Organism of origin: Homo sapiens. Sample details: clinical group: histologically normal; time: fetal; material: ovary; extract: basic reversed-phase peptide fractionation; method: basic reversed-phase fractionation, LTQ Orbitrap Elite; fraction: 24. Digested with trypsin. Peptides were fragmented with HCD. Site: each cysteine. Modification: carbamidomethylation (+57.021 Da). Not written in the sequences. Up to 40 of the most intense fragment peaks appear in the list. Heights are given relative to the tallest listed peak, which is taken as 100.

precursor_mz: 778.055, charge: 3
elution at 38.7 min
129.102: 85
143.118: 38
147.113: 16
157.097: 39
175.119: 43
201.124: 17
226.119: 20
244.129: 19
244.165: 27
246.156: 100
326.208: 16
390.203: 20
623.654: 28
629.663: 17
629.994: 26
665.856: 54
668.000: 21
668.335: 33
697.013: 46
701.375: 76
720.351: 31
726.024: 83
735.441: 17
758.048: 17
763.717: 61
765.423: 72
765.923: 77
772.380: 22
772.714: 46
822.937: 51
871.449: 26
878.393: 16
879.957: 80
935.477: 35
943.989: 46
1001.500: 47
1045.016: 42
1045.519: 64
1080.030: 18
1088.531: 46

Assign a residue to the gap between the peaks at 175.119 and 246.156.
The step is 71.037; alanine (A) has residue mass 71.037 and matches it.

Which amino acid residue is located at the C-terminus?
Arginine, symbol R.

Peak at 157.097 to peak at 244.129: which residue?
The gap is 87.032, which matches serine (S), residue mass 87.032.

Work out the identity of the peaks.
[(129.102, "a1"), (157.097, "b1"), (175.119, "y1"), (226.119, "b2-H2O"), (244.129, "b2"), (246.156, "y2"), (665.856, "y12++"), (668.000, "y18+++"), (668.335, "y18+++ iso1"), (697.013, "y19+++"), (701.375, "y13++"), (726.024, "y20+++"), (765.423, "y14++"), (765.923, "y14++ iso1"), (772.380, "p-NH3+++"), (772.714, "p-NH3+++ iso1"), (822.937, "y15++"), (871.449, "y16-NH3++"), (879.957, "y16++"), (935.477, "y17-NH3++"), (943.989, "y17++"), (1001.500, "y18++"), (1045.016, "y19++"), (1045.519, "y19++ iso1"), (1088.531, "y20++")]

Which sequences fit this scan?
#1 (+43.01)-LSSDQNDKAASAAREELKEAR (almost certain, 99%)